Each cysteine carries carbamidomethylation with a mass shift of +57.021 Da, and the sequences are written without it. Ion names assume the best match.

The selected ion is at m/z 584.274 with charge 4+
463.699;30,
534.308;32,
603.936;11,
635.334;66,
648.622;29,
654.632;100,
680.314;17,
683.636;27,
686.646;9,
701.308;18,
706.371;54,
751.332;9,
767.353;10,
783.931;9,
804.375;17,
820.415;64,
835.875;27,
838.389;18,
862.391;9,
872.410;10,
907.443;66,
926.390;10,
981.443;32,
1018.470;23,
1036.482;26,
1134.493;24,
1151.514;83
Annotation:
y5 635.334
y6 706.371
y7 820.415
y8 907.443
y9 1036.482
y10 1151.514
y15++ 835.875
y18++ 981.443
y18+++ 654.632
y19+++ 683.636
y9-H2O 1018.470
y10-NH3 1134.493
Top candidate: TIASPGHGIM[Oxidation]AMDESNATCGK[Methyl]R, very low
Measured neutral mass: 2333.067 Da

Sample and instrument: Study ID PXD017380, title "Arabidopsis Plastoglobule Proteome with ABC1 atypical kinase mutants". In terms of species, the sample is from Arabidopsis thaliana. Recorded for this sample: strain: Col-0; time: 2.5 weeks growth; medium: soil, 16 hour photoperiod. The proteins had been digested by trypsin. The instrument used was Q Exactive.